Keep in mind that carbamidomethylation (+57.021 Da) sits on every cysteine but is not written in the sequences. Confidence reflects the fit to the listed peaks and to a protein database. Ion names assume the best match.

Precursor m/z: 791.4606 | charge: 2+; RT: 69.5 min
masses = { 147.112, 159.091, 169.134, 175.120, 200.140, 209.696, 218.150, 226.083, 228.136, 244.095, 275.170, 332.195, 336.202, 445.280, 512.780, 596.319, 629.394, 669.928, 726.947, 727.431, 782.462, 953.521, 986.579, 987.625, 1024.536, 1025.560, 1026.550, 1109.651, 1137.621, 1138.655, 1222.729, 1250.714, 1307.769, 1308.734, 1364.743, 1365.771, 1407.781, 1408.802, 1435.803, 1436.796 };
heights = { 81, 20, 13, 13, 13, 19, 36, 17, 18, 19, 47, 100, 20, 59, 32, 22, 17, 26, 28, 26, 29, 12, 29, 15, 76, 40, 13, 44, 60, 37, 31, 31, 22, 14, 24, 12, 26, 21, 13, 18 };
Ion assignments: 147.112 -> y1, 218.150 -> y2, 275.170 -> y3, 332.195 -> y4, 445.280 -> y5, 629.394 -> y7, 669.928 -> y13^2+, 726.947 -> y14^2+, 244.095 -> b2, 596.319 -> b5, 953.521 -> b8, 512.780 -> b9^2+, 1137.621 -> b10, 1250.714 -> b11, 1307.769 -> b12, 1364.743 -> b13, 1435.803 -> b14, 200.140 -> y2-H2O, 226.083 -> b2-H2O, 1109.651 -> a10, 1222.729 -> a11, 782.462 -> parent-H2O^2+, 228.136 -> internal-LGG, 1436.796 -> b14 M+1
Leading candidate: ENPVRPFLAILGGAK 0.99
Modifications: none
Calculated mass: 1580.9039 Da
Mass error: +1.8 ppm
Backbone bonds with an ion: 10 of 14
Protein's organism: Homo sapiens
Specificity: one end was not made by the enzyme
Order not fixed by the main ion series: P3-R5, P6-L8

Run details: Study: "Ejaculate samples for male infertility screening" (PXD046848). The biological material was derived from Homo sapiens. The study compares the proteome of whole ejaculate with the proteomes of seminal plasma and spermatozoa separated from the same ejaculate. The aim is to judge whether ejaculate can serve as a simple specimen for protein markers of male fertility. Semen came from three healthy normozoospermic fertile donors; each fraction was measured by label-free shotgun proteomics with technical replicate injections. Sample conditions: material: seminal plasma; clinical group: healthy normozoospermic fertile. The proteins were cleaved with trypsin. Measurements were performed with Q Exactive HF as the instrument.